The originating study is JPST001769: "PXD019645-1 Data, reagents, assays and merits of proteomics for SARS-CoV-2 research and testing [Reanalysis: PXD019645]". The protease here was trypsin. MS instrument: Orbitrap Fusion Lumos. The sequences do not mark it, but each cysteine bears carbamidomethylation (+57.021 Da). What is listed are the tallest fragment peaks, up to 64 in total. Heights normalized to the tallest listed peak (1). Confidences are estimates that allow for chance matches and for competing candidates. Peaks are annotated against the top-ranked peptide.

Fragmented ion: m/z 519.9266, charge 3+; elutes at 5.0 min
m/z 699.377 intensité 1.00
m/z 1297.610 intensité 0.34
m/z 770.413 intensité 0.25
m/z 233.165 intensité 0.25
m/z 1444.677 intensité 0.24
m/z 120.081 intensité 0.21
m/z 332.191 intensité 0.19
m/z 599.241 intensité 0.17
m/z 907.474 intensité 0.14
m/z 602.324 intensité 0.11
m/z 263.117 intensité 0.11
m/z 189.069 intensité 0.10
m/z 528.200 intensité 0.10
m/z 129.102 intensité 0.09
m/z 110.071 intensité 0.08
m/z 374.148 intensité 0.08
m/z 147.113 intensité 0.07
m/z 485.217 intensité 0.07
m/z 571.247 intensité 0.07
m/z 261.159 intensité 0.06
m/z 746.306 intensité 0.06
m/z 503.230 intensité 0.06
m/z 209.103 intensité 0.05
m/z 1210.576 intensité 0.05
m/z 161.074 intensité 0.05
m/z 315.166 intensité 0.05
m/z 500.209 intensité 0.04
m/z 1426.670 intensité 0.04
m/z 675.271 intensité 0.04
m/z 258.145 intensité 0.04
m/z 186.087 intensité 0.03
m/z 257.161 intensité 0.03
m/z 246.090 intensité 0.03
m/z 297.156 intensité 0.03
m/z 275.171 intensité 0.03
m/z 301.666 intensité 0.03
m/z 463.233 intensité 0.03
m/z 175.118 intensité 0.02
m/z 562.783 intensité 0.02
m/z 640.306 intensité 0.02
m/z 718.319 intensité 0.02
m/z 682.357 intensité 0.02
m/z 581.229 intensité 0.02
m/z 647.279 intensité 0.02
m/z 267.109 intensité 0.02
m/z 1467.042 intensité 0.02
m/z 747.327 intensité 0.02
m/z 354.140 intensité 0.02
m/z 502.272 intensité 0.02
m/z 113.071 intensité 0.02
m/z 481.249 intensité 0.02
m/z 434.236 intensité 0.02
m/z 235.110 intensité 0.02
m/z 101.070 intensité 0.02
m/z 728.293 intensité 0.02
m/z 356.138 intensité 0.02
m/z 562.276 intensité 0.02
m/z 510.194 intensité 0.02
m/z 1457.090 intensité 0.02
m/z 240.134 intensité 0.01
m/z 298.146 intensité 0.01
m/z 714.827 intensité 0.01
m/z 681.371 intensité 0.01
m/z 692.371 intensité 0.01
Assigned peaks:
m/z 175.118: y1
m/z 434.236: y4
m/z 602.324: y6
m/z 301.666: y6(2+)
m/z 699.377: y7
m/z 770.413: y8
m/z 907.474: y9
m/z 562.276: y11(2+)
m/z 1210.576: y12
m/z 1297.610: y13
m/z 1444.677: y14
m/z 261.159: b2
m/z 681.371: y7-18
m/z 640.306: y13-18(2+)
m/z 1426.670: y14-18
m/z 233.165: a2
m/z 209.103: internal HA
m/z 235.110: internal FS
m/z 240.134: internal PAA
m/z 267.109: internal EH
m/z 354.140: internal SEH
m/z 110.071: immonium H
m/z 120.081: immonium F
Match: IFSSSEHAPPAATSR
Posterior probability: 99%
PTMs: none
Monoisotopic mass: 1556.7583 Da
Cleavages seen: 10 of 14
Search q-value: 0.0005
Residues the ladder does not order: S5-E6, P10-A11, A12-S14